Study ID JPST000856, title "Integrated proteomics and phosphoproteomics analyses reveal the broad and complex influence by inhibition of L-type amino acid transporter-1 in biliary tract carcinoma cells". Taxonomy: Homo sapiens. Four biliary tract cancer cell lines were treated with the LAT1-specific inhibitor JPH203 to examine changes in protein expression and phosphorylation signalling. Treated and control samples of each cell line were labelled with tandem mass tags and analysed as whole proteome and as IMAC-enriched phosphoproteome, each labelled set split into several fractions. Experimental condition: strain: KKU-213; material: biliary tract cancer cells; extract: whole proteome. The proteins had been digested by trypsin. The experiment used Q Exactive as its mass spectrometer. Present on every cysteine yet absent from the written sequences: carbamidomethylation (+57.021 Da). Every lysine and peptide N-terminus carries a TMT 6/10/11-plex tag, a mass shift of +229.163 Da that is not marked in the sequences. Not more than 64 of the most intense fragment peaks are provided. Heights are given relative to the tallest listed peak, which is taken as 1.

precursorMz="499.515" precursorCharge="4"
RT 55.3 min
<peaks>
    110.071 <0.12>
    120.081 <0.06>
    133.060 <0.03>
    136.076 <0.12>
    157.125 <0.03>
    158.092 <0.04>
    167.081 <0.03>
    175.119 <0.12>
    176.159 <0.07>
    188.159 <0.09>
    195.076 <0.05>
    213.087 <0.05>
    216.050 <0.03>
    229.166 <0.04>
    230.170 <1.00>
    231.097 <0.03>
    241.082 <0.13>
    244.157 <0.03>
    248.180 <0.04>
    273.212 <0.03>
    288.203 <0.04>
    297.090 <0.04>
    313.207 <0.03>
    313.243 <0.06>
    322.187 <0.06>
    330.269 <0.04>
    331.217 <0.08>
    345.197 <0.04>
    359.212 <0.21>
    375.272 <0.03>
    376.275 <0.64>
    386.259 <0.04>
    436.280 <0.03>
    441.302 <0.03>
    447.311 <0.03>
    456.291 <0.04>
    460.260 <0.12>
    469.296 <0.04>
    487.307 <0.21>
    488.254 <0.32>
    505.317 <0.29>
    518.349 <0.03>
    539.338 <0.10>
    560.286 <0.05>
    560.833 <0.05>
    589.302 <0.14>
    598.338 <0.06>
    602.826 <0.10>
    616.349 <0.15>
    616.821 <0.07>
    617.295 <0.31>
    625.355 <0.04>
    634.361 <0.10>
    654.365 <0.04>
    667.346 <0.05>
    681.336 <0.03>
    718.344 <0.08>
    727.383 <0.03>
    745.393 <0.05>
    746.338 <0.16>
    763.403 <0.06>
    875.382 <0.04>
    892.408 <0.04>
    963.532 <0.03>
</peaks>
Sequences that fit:
1) EEEEEKEEEK (99%)
Mods: only the fixed ones
Monoisotopic mass: 1994.0300 Da
Bonds covered: 9 of 9
Source protein: Calnexin (CANX, P27824)
Residues: 526-535
Taxon: Homo sapiens
Neutral mass: 1994.031 Da
Order taken from the database: none
Identified fragments: 230.170 whole tag | 244.157 y2-H2O++ | 331.217 a1 | 359.212 b1 | 376.275 y1 | 487.307 y2-H2O | 488.254 b2 | 505.317 y2 | 560.833 y5++ | 589.302 a3 | 616.349 y3-H2O | 616.821 b6++ | 617.295 b3 | 625.355 y6++ | 634.361 y3 | 718.344 a4 | 745.393 y4-H2O | 746.338 b4 | 763.403 y4 | 875.382 b5